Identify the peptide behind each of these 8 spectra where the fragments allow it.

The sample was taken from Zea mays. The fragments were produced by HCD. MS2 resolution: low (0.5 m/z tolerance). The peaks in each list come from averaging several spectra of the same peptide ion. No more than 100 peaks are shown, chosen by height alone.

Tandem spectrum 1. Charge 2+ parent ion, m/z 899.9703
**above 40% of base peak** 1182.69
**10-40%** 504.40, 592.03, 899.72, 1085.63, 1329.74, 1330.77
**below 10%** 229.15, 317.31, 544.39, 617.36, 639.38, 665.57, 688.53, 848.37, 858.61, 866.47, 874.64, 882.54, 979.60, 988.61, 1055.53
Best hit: GAEVIFPPDGQGSVQLGK [fairly confident, 90%]
Ion assignments: 317.31 [y3 +LGK] | 544.39 [y5 +VQ] | 688.53 [y7 +GS] | 988.61 [y10 +DGQ] | 1085.63 [y11 +P] | 1182.69 [y12 +P] | 592.03 [y12(2+)] | 1329.74 [y13 +F] | 665.57 [y13(2+)] | 617.36 [b6] | 1330.77 [y13 M+1]

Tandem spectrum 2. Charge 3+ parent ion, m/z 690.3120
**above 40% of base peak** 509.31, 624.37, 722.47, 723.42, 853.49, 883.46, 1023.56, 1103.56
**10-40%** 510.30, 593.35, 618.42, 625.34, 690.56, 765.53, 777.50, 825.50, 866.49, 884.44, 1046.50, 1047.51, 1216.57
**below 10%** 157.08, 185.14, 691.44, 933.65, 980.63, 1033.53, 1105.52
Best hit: HENLVEMLGYC[Carbamidomethyl]VDGNYR [confident, 99%]
Ion assignments: 509.31 [y4] | 624.37 [y5 +D] | 723.42 [y6 +V] | 883.46 [y7 +C[Carbamidomethyl]] | 1046.50 [y8 +Y] | 1103.56 [y9 +G] | 1216.57 [y10 +L] | 593.35 [b5] | 722.47 [b6 +E] | 853.49 [b7 +M] | 1023.56 [b9 +LG] | 866.49 [b15(2+)] | 157.08 [y1-H2O] | 825.50 [a7] | 510.30 [y4 M+1] | 625.34 [y5 M+1] | 884.44 [y7 M+1] | 1047.51 [y8 M+1]

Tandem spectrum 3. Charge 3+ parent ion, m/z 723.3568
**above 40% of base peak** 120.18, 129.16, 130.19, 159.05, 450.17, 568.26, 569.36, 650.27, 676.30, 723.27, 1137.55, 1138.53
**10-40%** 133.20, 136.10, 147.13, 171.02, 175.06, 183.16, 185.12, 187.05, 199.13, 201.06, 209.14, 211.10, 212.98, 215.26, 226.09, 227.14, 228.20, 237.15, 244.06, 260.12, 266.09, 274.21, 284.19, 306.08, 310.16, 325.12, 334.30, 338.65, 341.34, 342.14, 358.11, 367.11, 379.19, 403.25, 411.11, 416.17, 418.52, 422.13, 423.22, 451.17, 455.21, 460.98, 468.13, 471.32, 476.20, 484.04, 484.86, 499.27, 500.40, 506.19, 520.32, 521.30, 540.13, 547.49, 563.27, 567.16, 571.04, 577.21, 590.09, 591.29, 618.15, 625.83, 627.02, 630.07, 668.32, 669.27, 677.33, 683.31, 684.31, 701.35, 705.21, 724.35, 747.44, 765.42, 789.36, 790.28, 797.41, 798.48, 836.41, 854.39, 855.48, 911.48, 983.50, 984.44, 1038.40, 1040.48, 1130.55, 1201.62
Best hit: HDNTVTWLAFWNDPINPK [confident, 99%]
Ion assignments: 147.13 [y1 +K] | 244.06 [y2 +P] | 358.11 [y3 +N] | 471.32 [y4 +I] | 568.26 [y5 +P] | 683.31 [y6 +D] | 797.41 [y7 +N] | 983.50 [y8 +W] | 1130.55 [y9 +F] | 1201.62 [y10 +A] | 367.11 [b3 +HDN] | 468.13 [b4 +T] | 567.16 [b5 +V] | 284.19 [b5(2+)] | 668.32 [b6 +T] | 854.39 [b7 +W] | 129.16 [y1-H2O] | 227.14 [y2-NH3] | 450.17 [b4-H2O] | 650.27 [b6-H2O] | 836.41 [b7-H2O] | 120.18 [F immonium] | 159.05 [W immonium] | 669.27 [b6 M+1] | 798.48 [y7 M+1] | 855.48 [b7 M+1] | 984.44 [y8 M+1]

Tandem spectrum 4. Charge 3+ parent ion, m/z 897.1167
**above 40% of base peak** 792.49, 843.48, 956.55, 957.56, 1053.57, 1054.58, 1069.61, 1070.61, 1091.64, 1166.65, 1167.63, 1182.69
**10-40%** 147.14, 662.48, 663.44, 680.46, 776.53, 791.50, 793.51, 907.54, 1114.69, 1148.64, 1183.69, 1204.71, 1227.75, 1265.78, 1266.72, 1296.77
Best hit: FEIDSHNIIINQVIFDEEAVESK [confident, 99%]
Ion assignments: 147.14 [y1 +K] | 662.48 [y6] | 791.50 [y7 +E] | 1053.57 [y9 +FD] | 1166.65 [y10 +I] | 1265.78 [y11 +V] | 843.48 [b7] | 956.55 [b8 +I] | 1069.61 [b9 +I] | 1182.69 [b10 +I] | 1296.77 [b11 +N] | 1114.69 [b19(2+)] | 1148.64 [y10-H2O] | 957.56 [b8 M+1] | 1054.58 [y9 M+1] | 1070.61 [b9 M+1] | 1167.63 [y10 M+1] | 1183.69 [b10 M+1] | 1266.72 [y11 M+1]

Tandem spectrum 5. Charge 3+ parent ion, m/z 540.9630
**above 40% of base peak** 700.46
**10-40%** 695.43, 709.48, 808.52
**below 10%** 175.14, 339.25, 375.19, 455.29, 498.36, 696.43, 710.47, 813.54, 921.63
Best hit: FHVPDVLLPDLEAR [fairly confident, 90%]
Ion assignments: 175.14 [y1 +R] | 375.19 [y3 +EA] | 700.46 [y6 +PDL] | 813.54 [y7 +L] | 695.43 [b6] | 808.52 [b7 +L] | 921.63 [b8 +L] | 696.43 [b6 M+1]

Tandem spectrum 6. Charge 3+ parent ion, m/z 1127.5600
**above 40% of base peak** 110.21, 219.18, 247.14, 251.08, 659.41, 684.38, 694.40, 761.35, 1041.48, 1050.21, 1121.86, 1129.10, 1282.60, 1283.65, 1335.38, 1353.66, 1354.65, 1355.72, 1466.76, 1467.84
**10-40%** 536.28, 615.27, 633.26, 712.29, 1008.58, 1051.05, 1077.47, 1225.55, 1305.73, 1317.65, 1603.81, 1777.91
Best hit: FVLSAGHGC[Carbamidomethyl]M[Oxidation]LQYALLHLAGYDSVKEEDLK [fairly confident, 90%]
Ion assignments: 633.26 [y5] | 761.35 [y6 +K] | 1225.55 [y10] | 1282.60 [y11 +G] | 1353.66 [y12 +A] | 1466.76 [y13 +L] | 1603.81 [y14 +H] | 1335.38 [y23(2+)] | 247.14 [b2 +FV] | 712.29 [b7] | 1317.65 [b12] | 659.41 [b12(2+)] | 1777.91 [b16] | 1050.21 [b19(2+) +HLA] | 615.27 [y5-H2O] | 694.40 [b7-H2O] | 219.18 [a2] | 684.38 [a7] | 1121.86 [precursor-H2O(3+)] | 110.21 [H immonium] | 1283.65 [y11 M+1] | 1354.65 [y12 M+1]

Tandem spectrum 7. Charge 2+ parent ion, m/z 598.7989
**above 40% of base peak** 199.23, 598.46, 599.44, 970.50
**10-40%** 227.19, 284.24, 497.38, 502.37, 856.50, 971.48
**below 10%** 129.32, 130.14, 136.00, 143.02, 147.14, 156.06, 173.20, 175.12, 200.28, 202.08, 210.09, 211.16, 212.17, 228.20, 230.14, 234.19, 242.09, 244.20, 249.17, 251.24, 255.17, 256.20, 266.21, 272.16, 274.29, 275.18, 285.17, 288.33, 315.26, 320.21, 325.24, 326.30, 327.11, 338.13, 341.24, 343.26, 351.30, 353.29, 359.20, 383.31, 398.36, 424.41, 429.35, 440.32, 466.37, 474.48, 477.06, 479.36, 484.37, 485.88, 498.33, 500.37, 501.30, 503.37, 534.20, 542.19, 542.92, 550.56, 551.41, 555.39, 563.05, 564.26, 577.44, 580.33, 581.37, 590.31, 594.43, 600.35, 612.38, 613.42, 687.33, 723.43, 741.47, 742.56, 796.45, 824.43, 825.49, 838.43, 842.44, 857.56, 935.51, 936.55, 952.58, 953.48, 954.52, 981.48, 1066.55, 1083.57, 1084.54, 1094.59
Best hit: IINDEDGGVHK [confident, 99%]
Ion assignments: 147.14 [y1 +K] | 284.24 [y2 +H] | 383.31 [y3 +V] | 440.32 [y4 +G] | 497.38 [y5 +G] | 612.38 [y6 +D] | 741.47 [y7 +E] | 856.50 [y8 +D] | 970.50 [y9 +N] | 485.88 [y9(2+)] | 1083.57 [y10 +I] | 542.19 [y10(2+)] | 227.19 [b2 +II] | 341.24 [b3 +N] | 266.21 [y2-H2O] | 594.43 [y6-H2O] | 723.43 [y7-H2O] | 838.43 [y8-H2O] | 953.48 [y9-NH3] | 1066.55 [y10-NH3] | 796.45 [b8-H2O] | 199.23 [a2] | 498.33 [y5 M+1] | 613.42 [y6 M+1] | 742.56 [y7 M+1] | 857.56 [y8 M+1] | 954.52 [y9-NH3 M+1] | 971.48 [y9 M+1] | 1084.54 [y10 M+1]

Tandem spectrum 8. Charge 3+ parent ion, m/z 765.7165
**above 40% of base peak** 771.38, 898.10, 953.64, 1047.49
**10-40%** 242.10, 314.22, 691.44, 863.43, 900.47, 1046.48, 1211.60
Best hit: GSNIEAVQDGLDKESYELLSK [tentative, 60%]
Ion assignments: 1211.60 [y10] | 691.44 [y12(2+) +GL] | 898.10 [y16(2+)] | 953.64 [y17-H2O(2+)] | 242.10 [b3-NH3] | 771.38 [a8]